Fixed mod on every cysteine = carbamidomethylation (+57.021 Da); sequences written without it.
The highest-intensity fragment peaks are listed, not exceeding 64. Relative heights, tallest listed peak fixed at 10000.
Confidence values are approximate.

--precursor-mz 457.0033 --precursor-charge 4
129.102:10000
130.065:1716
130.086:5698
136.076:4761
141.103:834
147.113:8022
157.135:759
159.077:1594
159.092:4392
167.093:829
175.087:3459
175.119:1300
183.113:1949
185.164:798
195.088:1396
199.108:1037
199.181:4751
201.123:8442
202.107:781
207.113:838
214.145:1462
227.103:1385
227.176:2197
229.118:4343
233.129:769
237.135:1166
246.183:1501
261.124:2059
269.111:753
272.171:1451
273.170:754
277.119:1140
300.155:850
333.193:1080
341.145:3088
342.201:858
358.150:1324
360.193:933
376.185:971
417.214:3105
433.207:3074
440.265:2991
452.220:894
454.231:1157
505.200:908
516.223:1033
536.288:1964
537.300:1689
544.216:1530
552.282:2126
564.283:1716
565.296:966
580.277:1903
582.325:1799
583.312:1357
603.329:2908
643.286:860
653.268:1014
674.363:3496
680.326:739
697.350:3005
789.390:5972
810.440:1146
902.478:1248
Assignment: DLKPENILLDAYGHVK
Confidence in the match: 0.99
Modifications: none
Calculated mass: 1823.9781 Da
Bond coverage: 11 of 15
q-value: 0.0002
Protein's organism: Caenorhabditis elegans
Observed mass: 1823.984 Da
Order not fixed by the main ion series: D1-L2, K3-E5, G13-H14
Assignments: {"129.102": "y1-H2O", "201.123": "a2", "147.113": "y1", "789.390": "y7", "130.086": "y1-NH3", "136.076": "immonium Y", "199.181": "int. IL-CO", "229.118": "b2", "674.363": "y6", "341.145": "int. PEN", "697.350": "b6", "440.265": "y4", "603.329": "y5", "227.176": "int. IL", "246.183": "y2", "195.088": "int. GH", "227.103": "int. PE", "583.312": "b5", "358.150": "int. YGH", "902.478": "y8", "237.135": "int. HV", "454.231": "int. PENI", "810.440": "b7", "199.108": "int. PE-CO", "565.296": "b5-H2O", "300.155": "int. LDA", "167.093": "int. GH-CO", "680.326": "b6-NH3"}

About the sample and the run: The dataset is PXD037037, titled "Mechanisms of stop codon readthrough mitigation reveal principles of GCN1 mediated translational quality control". The study's record names Caenorhabditis elegans and Homo sapiens. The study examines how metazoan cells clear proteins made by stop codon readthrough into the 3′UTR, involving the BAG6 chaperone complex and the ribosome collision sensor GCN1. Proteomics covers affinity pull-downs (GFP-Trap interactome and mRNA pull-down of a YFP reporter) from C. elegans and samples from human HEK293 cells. Proteolysis was carried out with trypsin. Recorded with HCD fragmentation (instrument: Q Exactive HF).